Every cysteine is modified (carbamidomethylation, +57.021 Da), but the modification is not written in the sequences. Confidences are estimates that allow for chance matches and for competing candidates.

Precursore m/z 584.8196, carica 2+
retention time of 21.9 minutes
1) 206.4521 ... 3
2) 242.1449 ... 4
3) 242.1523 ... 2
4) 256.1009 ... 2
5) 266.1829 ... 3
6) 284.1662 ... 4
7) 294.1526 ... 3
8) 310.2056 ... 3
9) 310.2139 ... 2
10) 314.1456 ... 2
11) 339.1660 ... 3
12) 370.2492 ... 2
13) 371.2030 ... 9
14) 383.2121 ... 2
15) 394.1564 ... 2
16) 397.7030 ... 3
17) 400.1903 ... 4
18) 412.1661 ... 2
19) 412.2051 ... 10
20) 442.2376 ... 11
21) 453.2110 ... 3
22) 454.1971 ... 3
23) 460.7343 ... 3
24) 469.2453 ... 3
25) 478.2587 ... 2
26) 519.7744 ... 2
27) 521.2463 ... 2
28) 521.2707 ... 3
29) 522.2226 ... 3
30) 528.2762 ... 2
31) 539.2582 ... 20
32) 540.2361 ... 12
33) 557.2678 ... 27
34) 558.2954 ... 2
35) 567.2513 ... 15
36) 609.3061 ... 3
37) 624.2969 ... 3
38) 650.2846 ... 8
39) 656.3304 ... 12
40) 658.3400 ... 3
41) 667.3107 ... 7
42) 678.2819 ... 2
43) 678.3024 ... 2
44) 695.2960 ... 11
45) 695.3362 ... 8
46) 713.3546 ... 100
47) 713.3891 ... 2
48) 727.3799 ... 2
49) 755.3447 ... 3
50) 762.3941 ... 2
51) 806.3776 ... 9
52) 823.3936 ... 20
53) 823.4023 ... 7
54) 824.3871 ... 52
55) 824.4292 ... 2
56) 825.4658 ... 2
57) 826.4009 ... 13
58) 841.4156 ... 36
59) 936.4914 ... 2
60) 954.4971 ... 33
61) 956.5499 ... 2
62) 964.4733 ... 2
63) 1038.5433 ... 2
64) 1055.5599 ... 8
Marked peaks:
ion	m/z
y2	284.1662
y3	371.2030
y4	442.2376
y5	557.2678
y6	656.3304
y7	713.3546
y8	841.4156
y9	954.4971
y10	1055.5599
y10^2+	528.2762
y5-H2O	539.2582
y5-NH3	540.2361
y7-H2O	695.3362
y8-H2O	823.4023
y8-NH3	824.3871
y8-H2O^2+	412.2051
y9-H2O	936.4914
y9-NH3^2+	469.2453
b3-H2O	310.2139
Peptide: LTLQGVDASHK (0.99)
Calculated mass: 1167.6248 Da | Precursor error: -0.1 ppm | Explained intensity: 66% | Neutral mass: 1167.625 Da | Residues the ladder does not order: H10-K11

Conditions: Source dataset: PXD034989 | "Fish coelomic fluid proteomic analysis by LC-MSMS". Proteins were cut into peptides with trypsin. Instrument for these spectra: timsTOF Pro.